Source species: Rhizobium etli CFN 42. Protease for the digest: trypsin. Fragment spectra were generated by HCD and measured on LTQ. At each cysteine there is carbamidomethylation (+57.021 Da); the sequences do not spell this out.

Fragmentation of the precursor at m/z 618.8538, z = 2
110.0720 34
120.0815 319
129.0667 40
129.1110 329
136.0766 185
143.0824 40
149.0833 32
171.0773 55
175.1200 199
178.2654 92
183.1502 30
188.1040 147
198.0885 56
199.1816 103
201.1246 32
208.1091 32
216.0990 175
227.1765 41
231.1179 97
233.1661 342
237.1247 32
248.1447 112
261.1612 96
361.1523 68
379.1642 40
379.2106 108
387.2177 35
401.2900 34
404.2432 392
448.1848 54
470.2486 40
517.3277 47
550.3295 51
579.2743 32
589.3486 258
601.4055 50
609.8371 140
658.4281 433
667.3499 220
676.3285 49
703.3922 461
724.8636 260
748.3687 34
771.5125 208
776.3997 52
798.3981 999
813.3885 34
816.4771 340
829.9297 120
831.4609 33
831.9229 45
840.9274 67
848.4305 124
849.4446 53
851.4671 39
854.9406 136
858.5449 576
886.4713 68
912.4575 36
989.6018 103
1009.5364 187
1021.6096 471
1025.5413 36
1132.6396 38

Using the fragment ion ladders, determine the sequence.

A neutral mass of 1235.693 Da follows from the precursor at m/z 618.8538 with charge 2+.

Start at 19.018 (water plus a proton) and follow the y series from the C-terminus:
y1 175.1200: +156.1022 = R
y3 401.2900: +226.1700 = a gap consistent with L/I + L/I
y5 601.4055: +200.1155 = possibly L/I + S, or T + V (order not shown)
y6 658.4281: +57.0226 = G
y7 771.5125: +113.0844 = L/I
y8 858.5449: +87.0324 = S
y9 1021.6096: +163.0647 = Y
Intact peptide (MH+) less the final y ion: 215.09 = possibly N + T, or Q + S (order not shown)

Reading the b ions from the N-terminus, with a proton (1.007) as the start:
b2 216.0990: +215.0917 = possibly N + T, or Q + S (order not shown)
b3 379.1642: +163.0652 = Y
b5 579.2743: +200.1101 = possibly L/I + S, or T + V (order not shown)

These singly charged ions give only part of the sequence: [215.0917]YSLG[200.1155][226.1700]R. Leu and Ile weigh the same, so both are written L.

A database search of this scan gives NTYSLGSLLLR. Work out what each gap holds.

NT weighs 215.091, for the gap of 215.0917.
SL weighs 200.116, for the gap of 200.1155.
LL weighs 226.168, for the gap of 226.1700.
Peptide mass: 1235.687 Da (calculated).

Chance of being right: 99%
Fragment ions: y1 (175.1200) | y3 (401.2900) | y5 (601.4055) | y6 (658.4281) | y7 (771.5125) | y8 (858.5449) | y9 (1021.6096) | b2 (216.0990) | b3 (379.1642) | b5 (579.2743) | b2-H2O (198.0885) | b3-H2O (361.1523) | b4-H2O (448.1848) | a2 (188.1040) | imm(Y) (136.0766)